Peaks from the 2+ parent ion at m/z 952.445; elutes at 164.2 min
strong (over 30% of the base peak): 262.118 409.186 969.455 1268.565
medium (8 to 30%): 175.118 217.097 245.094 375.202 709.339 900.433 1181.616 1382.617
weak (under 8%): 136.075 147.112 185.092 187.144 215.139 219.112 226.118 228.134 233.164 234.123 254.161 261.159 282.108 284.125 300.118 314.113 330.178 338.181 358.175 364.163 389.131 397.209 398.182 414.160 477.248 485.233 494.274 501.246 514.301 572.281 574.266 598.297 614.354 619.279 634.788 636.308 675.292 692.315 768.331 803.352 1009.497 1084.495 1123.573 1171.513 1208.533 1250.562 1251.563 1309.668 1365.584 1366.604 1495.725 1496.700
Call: FNFLNPSDPYHAYYR [99%]
Modifications: none; Share of listed intensity explained: 72%; From protein: Splicing factor 3A subunit 1 isoform X1 (sf3a1, A0AC58G8E2)
Peak annotations: y1+ (175.118), y2+ (338.181), y3+ (501.246), y4+ (572.281), y5+ (709.339), y7+ (969.455), y7++ (485.233), y9+ (1171.513), y10+ (1268.565), y10++ (634.788), y11+ (1382.617), b2+ (262.118), b3+ (409.186), b5+ (636.308), y5-NH3+ (692.315), y10-H2O+ (1250.562), y11-NH3+ (1365.584), b2-NH3+ (245.094), a2+ (234.123), internal-PS (185.092), internal-LN (228.134), internal-FL-CO (233.164), internal-FL (261.159), internal-PSD-H2O (282.108), internal-PSD (300.118), internal-NFL (375.202), internal-PYH (398.182), internal-NPSD (414.160), Imm-Y (136.075), y10-H2O+ 13C (1251.563)

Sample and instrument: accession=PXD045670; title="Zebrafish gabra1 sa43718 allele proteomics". The sample is from Danio rerio. The sample: material: whole brain homogenate. Protease for the digest: trypsin. Analysis was carried out on Q Exactive.